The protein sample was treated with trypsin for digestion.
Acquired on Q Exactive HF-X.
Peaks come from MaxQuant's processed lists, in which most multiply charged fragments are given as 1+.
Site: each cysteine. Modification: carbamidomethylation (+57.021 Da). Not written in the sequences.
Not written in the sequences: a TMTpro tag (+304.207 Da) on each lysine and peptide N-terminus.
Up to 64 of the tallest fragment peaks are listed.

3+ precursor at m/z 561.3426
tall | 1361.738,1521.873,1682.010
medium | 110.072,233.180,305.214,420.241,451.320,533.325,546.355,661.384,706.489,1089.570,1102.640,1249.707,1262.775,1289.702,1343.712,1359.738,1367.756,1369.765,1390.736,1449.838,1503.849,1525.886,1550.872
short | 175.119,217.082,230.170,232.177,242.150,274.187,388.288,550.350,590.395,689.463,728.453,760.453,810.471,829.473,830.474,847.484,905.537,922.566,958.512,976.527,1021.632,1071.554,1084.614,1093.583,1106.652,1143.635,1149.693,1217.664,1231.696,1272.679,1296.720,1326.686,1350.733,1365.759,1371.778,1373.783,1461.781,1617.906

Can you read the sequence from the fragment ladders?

With a charge of 3+, the precursor at m/z 561.3426 amounts to 1681.006 Da as a neutral molecule.

y ions in order from the C-terminus, measured from water plus a proton (19.018):
y1 451.320: +432.302 = K(+304.21)
y3 706.489: +255.169 = a gap, perhaps R + V
y5 922.566: +216.077 = a gap, perhaps D + T, or E + S
y6 1021.632: +99.066 = V
y7 1149.693: +128.061 = Q
y8 1262.775: +113.082 = L/I
Remainder from the last y ion to MH+: 419.24 = D with the terminal +304.21

The b-ion series, read from the N-terminus, with a start of 1.007 (one proton):
b1 420.241: +419.234 = D with the terminal +304.21
b2 533.325: +113.084 = L/I
b3 661.384: +128.059 = Q
b4 760.453: +99.069 = V
b5 847.484: +87.031 = S
b6 976.527: +129.043 = E
b8 1231.696: +255.169 = a gap, perhaps R + V
Subtract the last b ion from the whole peptide (MH+, less water): 432.31 = K(+304.21)

That gives DLQVSE[255.169 Da]K; these steps do not settle the rest. Any L could be I.

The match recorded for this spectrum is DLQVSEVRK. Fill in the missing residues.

VR weighs 255.170, for the gap of 255.169.
Calculated mass 1681.002 Da; observed 1681.006 Da.

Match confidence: secure, 99%
Matched peaks: 305.214 [cleaved tag] | 420.241 [b1] | 451.320 [y1] | 533.325 [b2] | 590.395 [y2-17] | 661.384 [b3] | 689.463 [y3-17] | 706.489 [y3] | 760.453 [b4] | 829.473 [b5-18] | 847.484 [b5] | 905.537 [y5-17] | 922.566 [y5] | 958.512 [b6-18] | 976.527 [b6] | 1021.632 [y6] | 1149.693 [y7] | 1231.696 [b8] | 1262.775 [y8] | 1682.010 [p]